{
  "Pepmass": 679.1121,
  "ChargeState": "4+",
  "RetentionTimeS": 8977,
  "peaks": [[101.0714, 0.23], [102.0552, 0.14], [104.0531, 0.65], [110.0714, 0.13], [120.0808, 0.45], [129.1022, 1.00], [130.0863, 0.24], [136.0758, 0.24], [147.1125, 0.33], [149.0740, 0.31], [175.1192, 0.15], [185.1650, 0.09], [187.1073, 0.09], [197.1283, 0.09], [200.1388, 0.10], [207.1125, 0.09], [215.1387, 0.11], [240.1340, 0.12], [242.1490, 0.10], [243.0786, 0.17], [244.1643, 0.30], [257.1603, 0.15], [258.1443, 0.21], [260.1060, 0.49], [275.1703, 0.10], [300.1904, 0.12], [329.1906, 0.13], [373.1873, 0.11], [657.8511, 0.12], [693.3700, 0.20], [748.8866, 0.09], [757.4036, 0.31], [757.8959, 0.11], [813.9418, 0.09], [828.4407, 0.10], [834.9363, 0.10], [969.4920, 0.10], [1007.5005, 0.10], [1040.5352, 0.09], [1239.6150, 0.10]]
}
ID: MQLAKKEEELQAALARVEEEAAQK
P(correct): 90%
Modified residues: none
Calculated monoisotopic mass: 2712.4116 Da
Mass error: +2.8 ppm
Intensity explained: 62%
From protein: Myosin-9 (MYH9, P35579)
Protein positions: 1076-1099
Neutral mass: 2712.419 Da
Identified fragments:
129.1022	y1-H2O
104.0531	imm M
260.1060	b2
147.1125	y1
757.4036	y14++
130.0863	y1-NH3
101.0714	imm Q
258.1443	y2-NH3
693.3700	y13++
243.0786	b2-NH3
257.1603	y2-H2O
102.0552	imm E
657.8511	y12++
373.1873	b3
242.1490	internal-QL
1007.5005	y18++
200.1388	internal-AK
275.1703	y2
813.9418	y15++
748.8866	y14-NH3++

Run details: organism=Homo sapiens. Experimental condition: strain: ZR-75-1; material: cultured breast cancer cells; health: breast carcinoma cell line; method: label-free LC-MS/MS, Q Exactive. The proteins had been digested by trypsin. Fragmentation used: HCD.